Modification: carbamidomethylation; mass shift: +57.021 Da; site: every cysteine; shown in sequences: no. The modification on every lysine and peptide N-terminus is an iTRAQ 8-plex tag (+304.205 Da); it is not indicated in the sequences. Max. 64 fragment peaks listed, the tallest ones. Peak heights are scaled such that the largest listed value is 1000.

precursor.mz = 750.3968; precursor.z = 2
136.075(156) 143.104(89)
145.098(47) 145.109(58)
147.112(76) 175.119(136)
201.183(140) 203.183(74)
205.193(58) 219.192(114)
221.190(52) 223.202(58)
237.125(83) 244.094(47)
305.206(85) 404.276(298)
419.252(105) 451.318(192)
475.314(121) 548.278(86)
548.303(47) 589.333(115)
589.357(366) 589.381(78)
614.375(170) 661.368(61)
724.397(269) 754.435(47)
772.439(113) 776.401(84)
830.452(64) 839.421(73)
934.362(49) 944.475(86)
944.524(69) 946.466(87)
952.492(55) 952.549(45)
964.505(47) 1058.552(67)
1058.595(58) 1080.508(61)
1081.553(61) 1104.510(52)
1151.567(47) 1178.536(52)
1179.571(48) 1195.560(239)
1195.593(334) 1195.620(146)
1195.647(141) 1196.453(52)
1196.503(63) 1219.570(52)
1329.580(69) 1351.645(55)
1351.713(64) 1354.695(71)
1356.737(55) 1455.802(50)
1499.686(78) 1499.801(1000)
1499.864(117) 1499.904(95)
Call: NEIDSTLTFR 90%
PTMs: only the fixed ones
Theoretical neutral mass: 1498.7934 Da
Matched intensity: 28%
Cleavages seen: 6 of 9
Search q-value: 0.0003
Protein match: Succinate dehydrogenase [ubiquinone] iron-sulfur subunit, mitochondrial (SDHB, A0ABI7ZAK4)
Taxon: Felis catus
Precursor neutral mass: 1498.779 Da
Fragment ions: y1 (175.119) | b1 (419.252) | b2 (548.303) | y6 (724.397) | b4 (776.401) | y7 (839.421) | b6-H2O (946.466) | y8 (952.492) | b6 (964.505) | y9 (1081.553) | p (1499.801)

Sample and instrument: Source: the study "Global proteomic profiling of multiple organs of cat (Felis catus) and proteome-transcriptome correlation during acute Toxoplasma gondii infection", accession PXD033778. Source species: Felis catus. Sample conditions: time: 7 days post-infection. Digestion protease: trypsin. Source instrument: TripleTOF 5600.